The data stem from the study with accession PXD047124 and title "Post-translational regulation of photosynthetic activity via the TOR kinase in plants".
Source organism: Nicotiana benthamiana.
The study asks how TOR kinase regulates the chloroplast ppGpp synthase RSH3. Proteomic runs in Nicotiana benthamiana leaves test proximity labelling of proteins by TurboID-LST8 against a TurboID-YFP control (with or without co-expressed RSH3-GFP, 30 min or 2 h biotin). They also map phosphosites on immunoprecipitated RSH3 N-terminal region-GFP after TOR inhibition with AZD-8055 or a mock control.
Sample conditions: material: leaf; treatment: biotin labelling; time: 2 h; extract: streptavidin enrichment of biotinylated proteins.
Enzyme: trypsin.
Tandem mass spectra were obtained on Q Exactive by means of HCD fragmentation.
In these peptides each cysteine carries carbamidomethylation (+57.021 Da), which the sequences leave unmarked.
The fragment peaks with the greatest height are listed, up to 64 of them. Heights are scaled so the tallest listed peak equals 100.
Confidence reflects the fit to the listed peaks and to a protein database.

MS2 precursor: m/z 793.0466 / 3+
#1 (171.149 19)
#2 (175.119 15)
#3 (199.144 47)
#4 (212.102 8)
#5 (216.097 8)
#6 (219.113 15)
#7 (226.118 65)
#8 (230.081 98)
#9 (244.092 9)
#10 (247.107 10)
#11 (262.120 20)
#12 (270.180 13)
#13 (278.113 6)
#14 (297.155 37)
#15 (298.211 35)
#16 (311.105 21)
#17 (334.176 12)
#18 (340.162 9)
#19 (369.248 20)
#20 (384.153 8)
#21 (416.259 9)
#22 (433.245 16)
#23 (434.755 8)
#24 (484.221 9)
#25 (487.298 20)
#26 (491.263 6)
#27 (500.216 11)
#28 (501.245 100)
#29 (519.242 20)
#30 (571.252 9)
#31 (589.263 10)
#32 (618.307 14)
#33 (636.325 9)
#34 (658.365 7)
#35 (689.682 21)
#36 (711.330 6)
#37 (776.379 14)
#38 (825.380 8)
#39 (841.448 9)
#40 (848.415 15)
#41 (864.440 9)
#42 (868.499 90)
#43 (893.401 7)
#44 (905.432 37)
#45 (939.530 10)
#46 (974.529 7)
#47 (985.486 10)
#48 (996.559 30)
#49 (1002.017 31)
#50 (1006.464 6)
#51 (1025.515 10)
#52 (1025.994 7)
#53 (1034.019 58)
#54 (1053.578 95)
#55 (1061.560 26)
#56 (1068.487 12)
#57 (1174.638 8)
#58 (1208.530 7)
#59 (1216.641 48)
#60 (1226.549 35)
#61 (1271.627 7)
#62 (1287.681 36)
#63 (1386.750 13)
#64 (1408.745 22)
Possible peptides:
#1 YM[+15.9949]PNQAM[+15.9949]TPHISGTTIDAQLR - 0.99
Chemical formula: C100H161N29O34S2; Intensity explained: 20%
Marked peaks: 175.119 y1, 247.107 b2-CH4SO, 311.105 b2, 416.259 y3, 487.298 y4, 689.682 y19 3+, 864.440 y16 2+, 974.529 y9, 985.486 y18 2+, 1002.017 y19-CH4SO 2+, 1025.515 y19-NH3 2+, 1034.019 y19 2+, 1061.560 y10, 1174.638 y11, 1408.745 y13